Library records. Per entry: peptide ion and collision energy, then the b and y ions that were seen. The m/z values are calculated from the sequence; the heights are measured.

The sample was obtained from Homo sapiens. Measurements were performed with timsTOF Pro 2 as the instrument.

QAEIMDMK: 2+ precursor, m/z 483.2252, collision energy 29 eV
278.153 69 y2
329.146 30 b3
393.180 55 y3
524.221 100 y4
637.305 52 y5
688.297 6 b6
766.347 18 y6
837.384 15 y7

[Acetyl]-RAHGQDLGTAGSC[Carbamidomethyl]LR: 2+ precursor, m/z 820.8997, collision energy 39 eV
535.266 45 y4
592.287 22 y5
592.295 51 b5
663.324 39 y6
707.322 50 b6
820.406 100 b7
821.393 50 y8
1049.512 39 b10
1353.596 11 b13

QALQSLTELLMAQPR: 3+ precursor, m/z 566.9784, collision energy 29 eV
272.172 25 y2
313.187 21 b3
400.230 27 y3
414.742 31 y7²⁺
441.246 14 b4
471.267 25 y4
479.263 12 y8²⁺
528.278 25 b5
529.787 45 y9²⁺
602.308 100 y5
641.362 15 b6
715.392 68 y6
742.409 34 b7
828.476 13 y7
871.452 27 b8
957.519 6 y8
984.536 14 b9

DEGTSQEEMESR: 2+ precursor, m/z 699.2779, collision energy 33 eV
245.077 44 b2
262.151 13 y2
302.098 21 b3
391.194 27 y3
403.146 100 b4
490.178 24 b5
522.234 94 y4
651.277 51 y5
747.279 18 b7
780.319 22 y6
876.322 6 b8
908.378 22 y7
995.410 33 y8
1096.458 19 y9
1153.479 6 y10

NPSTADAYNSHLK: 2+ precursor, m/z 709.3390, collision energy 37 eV
299.135 64 b3
397.256 74 y3
400.183 35 b4
471.220 85 b5
484.288 100 y4
586.247 17 b6
598.331 85 y5
657.284 18 b7
761.394 68 y6
832.431 33 y7
947.458 76 y8
1018.495 30 y9
1119.543 32 y10
1206.575 15 y11

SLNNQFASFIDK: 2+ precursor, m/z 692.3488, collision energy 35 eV
201.123 81 b2
262.140 62 y2
375.224 33 y3
429.209 34 b4
522.292 100 y4
609.324 64 y5
680.361 78 y6
827.430 33 y7
955.488 17 y8

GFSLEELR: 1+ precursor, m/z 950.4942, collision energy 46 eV
288.203 43 y2
292.129 18 b3
417.246 38 y3
534.256 69 b5
546.288 87 y4
659.372 100 y5
663.298 84 b6

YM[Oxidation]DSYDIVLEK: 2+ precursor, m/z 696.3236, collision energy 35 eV
276.155 48 y2
311.106 54 b2
389.239 84 y3
426.133 100 b3
488.308 27 y4
513.165 30 b4
601.392 11 y5
676.228 11 b5
716.419 11 y6
791.255 31 b6
879.482 20 y7
904.339 18 b7
966.514 42 y8
1081.541 40 y9
1228.577 9 y10

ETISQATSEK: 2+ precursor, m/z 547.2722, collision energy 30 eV
231.098 48 b2
363.187 48 y3
464.235 42 y4
535.272 51 y5
663.331 56 y6
731.357 46 b7
750.363 100 y7
863.447 37 y8
964.495 13 y9

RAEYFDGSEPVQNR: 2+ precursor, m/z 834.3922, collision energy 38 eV
289.162 100 y2
357.188 100 b3
613.342 51 y5
782.347 53 b6
839.368 47 b7
886.438 24 y8
1001.465 55 y9

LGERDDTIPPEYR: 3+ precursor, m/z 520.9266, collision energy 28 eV
282.642 33 y4²⁺
300.155 36 b3
331.169 66 y5²⁺
338.182 25 y2
467.225 26 y3
564.278 69 y4
661.330 100 y5
686.310 36 b6
724.344 23 y12²⁺
787.358 44 b7
900.442 20 b8

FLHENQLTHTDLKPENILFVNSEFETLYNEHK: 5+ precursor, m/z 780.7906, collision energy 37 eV
261.160 7 b2
284.172 34 y2
385.185 45 b6²⁺
398.219 52 b3
413.214 7 y3
452.730 40 y7²⁺
492.251 45 b8²⁺
517.251 49 y8²⁺
527.257 61 y4
527.261 20 b4
560.780 85 b9²⁺
590.785 32 y9²⁺
641.304 32 b5
668.818 8 b11²⁺
690.321 100 y5
725.360 20 b12²⁺
755.844 32 y12²⁺
789.407 32 b13²⁺
803.405 28 y6
878.912 30 y14²⁺
882.447 15 b7
902.455 31 b15²⁺
904.452 30 y7
983.495 8 b8
1016.018 41 b17²⁺
1033.495 25 y8
1072.560 22 b18²⁺
1146.095 8 b19²⁺
1162.066 10 y19²⁺
1180.563 7 y9